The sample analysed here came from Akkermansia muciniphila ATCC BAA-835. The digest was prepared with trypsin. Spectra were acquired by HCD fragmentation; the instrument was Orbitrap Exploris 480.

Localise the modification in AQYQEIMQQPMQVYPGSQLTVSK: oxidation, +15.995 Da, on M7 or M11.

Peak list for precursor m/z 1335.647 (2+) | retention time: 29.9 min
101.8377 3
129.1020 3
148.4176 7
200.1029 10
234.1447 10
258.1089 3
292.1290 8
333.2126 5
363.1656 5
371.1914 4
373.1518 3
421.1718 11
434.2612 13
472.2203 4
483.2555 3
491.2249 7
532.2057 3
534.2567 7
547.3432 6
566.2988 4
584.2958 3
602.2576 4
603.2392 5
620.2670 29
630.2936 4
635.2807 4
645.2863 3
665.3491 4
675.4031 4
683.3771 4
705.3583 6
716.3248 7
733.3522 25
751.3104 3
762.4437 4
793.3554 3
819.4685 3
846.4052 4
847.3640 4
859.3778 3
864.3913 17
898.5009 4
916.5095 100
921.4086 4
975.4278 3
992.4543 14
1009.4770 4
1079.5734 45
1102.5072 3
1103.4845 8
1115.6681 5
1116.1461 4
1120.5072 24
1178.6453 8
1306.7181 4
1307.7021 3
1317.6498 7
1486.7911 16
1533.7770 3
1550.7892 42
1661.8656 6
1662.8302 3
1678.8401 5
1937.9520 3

Localization to M11 is in line with b7 at 864.3913, b9 at 1120.5072 and y14 at 1550.7892; localization to M7 is not. site: M11 | peptide: AQYQEIMQQPM[+15.9949]QVYPGSQLTVSK.

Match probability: 0.99
Marked peaks:
916.5095 y9
1079.5734 y10
1550.7892 y14
620.2670 b5
733.3522 b6
1120.5072 b9
864.3913 b7
1486.7911 y14-CH4SO
992.4543 b8
434.2612 y4
421.1718 int(YQE)
234.1447 y2
200.1029 b2
1178.6453 y11
292.1290 int(QY)
1103.4845 b9-NH3
716.3248 b6-NH3
491.2249 b4
534.2567 int(YQEI)
547.3432 y5
705.3583 a6
333.2126 y3
363.1656 b3
603.2392 b5-NH3
1678.8401 y15
371.1914 int(QEI)
472.2203 int(PM[+15.9949]QV)
675.4031 y6
898.5009 y9-H2O
847.3640 b7-NH3
602.2576 b5-H2O
1937.9520 y17
975.4278 b8-NH3
373.1518 int(QPM[+15.9949])
258.1089 int(QE)
483.2555 int(PGSQL)
1102.5072 b9-H2O
129.1020 y1-H2O